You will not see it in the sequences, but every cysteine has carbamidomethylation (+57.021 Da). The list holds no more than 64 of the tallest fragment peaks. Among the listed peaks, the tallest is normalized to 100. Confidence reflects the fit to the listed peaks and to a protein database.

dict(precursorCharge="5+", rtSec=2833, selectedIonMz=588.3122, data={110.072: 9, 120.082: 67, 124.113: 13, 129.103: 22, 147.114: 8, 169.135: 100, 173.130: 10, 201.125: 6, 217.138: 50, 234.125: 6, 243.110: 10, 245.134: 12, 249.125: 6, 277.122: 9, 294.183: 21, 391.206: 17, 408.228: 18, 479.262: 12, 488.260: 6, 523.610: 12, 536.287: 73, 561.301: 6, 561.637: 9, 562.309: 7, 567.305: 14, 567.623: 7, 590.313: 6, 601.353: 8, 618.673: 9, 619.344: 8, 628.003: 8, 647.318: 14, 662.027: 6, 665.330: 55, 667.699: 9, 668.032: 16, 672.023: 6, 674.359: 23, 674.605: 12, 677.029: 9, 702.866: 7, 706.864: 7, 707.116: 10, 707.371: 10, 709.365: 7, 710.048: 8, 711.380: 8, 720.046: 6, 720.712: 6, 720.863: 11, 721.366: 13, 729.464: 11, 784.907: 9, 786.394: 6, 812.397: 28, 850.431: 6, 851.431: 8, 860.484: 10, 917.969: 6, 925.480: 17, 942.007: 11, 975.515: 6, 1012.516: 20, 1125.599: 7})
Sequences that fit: {"LMSFRPIKMDAQEHKISLFEGANFK": "90%"}
Calculated monoisotopic mass: 2936.5041 Da
Explained intensity: 51%
Cleavages seen: 11 of 24
Protein: Beta-crystallin B1 (CRYBB1, P53674)
Protein positions: 136-160
Taxon: Homo sapiens
Observed mass: 2936.525 Da
Order not fixed by the main ion series: L1-M2, S3-K15
Fragment ions: 110.07 imm H, 120.08 imm F, 129.10 y1-H2O, 147.11 y1, 173.13 int. IS-CO, 201.13 int. IS, 217.14 a2, 243.11 int. GAN, 245.13 b2, 249.13 int. FE-CO, 277.12 int. FE, 294.18 y2, 408.23 y3, 479.26 y4, 488.26 int. IKMD, 536.29 y5, 647.32 y6-H2O, 665.33 y6, 812.40 y7, 851.43 y15-NH3(2+), 925.48 y8, 1012.52 y9, 1125.60 y10

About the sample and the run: Taxonomy: Homo sapiens. The digest was prepared with trypsin. Fragmentation: HCD.